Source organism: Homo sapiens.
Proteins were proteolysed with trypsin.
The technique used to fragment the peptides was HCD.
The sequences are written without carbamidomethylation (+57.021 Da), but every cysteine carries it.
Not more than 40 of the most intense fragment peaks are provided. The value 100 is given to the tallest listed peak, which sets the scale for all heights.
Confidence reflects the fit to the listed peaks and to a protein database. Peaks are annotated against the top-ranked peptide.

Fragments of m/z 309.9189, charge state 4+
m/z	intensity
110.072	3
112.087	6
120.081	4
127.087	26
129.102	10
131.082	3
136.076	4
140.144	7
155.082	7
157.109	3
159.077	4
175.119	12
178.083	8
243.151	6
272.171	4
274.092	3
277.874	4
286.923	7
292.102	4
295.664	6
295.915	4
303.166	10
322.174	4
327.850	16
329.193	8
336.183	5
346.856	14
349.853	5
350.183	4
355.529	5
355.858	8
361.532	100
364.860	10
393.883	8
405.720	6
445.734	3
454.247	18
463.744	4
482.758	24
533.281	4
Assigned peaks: 175.119: y1 +R | 272.171: y2 +P | 329.193: y3 +G | 243.151: y4++ +R | 336.183: y6++ +GE | 327.850: y9+++ +GPR | 361.532: y10+++ +T | 393.883: y11+++ +P | 295.664: y11++++ | 155.082: b2 +GP | 157.109: y1-H2O | 405.720: y7-NH3++ | 454.247: y8-NH3++ | 482.758: y9-NH3++ | 533.281: y10-NH3++ | 445.734: b9-H2O++ | 127.087: a2 | 131.082: internal TG-CO | 159.077: internal TG | 112.087: immonium R-NH3 | 295.915: y11++++ isotope
Call: GPTGPRGERGPR (confidence 99%)
Mods: none | Precursor error: -1.5 ppm | Explained intensity: 70% | Bonds covered: 8 of 11 | From protein: Collagen alpha-1(V) chain (COL5A1, P20908) | Residues: 913-924 | Order taken from the database: G4-R6, G7-E8